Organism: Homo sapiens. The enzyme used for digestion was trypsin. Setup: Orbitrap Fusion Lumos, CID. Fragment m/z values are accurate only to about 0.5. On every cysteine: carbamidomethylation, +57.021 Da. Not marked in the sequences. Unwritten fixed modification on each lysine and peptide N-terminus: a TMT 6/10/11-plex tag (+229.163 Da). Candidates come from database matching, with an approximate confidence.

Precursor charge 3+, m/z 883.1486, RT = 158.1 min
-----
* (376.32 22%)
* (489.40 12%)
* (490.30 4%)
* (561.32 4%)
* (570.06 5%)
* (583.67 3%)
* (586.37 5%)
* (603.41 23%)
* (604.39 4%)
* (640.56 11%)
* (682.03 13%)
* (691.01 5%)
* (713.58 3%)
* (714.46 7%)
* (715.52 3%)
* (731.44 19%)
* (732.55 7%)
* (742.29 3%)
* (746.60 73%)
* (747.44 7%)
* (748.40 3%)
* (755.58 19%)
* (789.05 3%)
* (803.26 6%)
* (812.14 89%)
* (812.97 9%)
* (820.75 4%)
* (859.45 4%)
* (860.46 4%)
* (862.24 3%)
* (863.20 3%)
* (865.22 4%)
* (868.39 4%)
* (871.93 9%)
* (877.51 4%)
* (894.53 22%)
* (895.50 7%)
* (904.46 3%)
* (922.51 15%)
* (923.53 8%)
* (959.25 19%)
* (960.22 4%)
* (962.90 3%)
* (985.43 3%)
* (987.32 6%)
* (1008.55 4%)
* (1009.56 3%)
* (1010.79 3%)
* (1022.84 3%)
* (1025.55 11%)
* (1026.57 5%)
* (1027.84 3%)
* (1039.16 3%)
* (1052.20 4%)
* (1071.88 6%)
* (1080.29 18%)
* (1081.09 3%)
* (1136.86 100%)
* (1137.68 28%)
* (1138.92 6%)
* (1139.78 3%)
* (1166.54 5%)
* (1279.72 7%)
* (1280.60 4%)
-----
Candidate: LM(ox)APYTPFLTELMYQNLK
Probability correct: 0.99
Could also be: none
Mods: oxidation on M2 | Formula: C118[13C]8H197N23[15N]2O32S2 | Theoretical neutral mass: 2646.4207 Da | Intensity explained: 77% | Cleavages seen: 12 of 17 | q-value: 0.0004 | From protein: Isoleucine--tRNA ligase, cytoplasmic (IARS1, P41252) | Residues: 768-785 | Taxon: Homo sapiens
Identified fragments: 376.32 [y1], 489.40 [y2], 561.32 [b3], 586.37 [y3-NH3], 603.41 [y3], 604.39 [y3 isotope], 640.56 [b9++], 682.03 [b10-H2O++], 691.01 [b10++], 714.46 [y4-NH3], 715.52 [y4-NH3 isotope], 731.44 [y4], 732.55 [y4 isotope], 746.60 [b11-H2O++], 755.58 [b11++], 812.14 [b12++], 894.53 [y5], 895.50 [y5 isotope], 904.46 [b6-H2O], 922.51 [b6], 923.53 [b6 isotope], 959.25 [b14++], 1008.55 [y6-NH3], 1009.56 [y6-NH3 isotope], 1025.55 [y6], 1026.57 [y6 isotope], 1080.29 [b16++], 1136.86 [b17++], 1166.54 [b8], 1279.72 [b9], 1280.60 [b9 isotope]